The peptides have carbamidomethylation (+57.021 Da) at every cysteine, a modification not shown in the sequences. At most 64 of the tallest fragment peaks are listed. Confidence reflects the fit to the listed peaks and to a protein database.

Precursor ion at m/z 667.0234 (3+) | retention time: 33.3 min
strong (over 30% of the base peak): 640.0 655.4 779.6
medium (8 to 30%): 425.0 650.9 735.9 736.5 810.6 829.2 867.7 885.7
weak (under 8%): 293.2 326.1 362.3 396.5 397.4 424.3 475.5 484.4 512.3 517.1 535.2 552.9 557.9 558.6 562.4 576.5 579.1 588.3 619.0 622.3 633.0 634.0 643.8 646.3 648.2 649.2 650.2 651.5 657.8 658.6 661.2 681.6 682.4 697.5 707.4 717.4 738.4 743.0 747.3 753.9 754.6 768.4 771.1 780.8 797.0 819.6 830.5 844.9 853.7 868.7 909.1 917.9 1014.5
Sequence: QTLVSGLGEM(ox)HLEIISQK
Assignment confidence: 99%
Also possible: none close
Modified residues: oxidation on M10
Formula: C86H147N23O29S
Theoretical neutral mass: 1998.0456 Da
Mass error: +1.4 ppm
Matched intensity: 53%
Backbone bonds with an ion: 11 of 17
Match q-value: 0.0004
Ions assigned:
- y3, 362.3
- b4-18, 424.3
- b4-17, 425.0
- b5-17, 512.3
- y9^2, 557.9
- y10^2, 622.3
- y11^2, 650.9
- y12^2, 707.4
- y6, 717.4
- y13^2, 735.9
- y14^2, 779.6
- b15-18^2, 810.6
- y15^2, 829.2
- y7, 830.5
- y16^2, 885.7
- b10-18, 1014.5

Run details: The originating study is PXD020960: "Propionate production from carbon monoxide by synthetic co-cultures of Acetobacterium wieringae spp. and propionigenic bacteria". The study's record names Acetobacterium wieringae and Anaerotignum neopropionicum DSM 3847. Cleaved with trypsin. Mass spectrometer: LTQ Orbitrap. Fragmentation method: CID. MS2 resolution: low (0.5 m/z tolerance).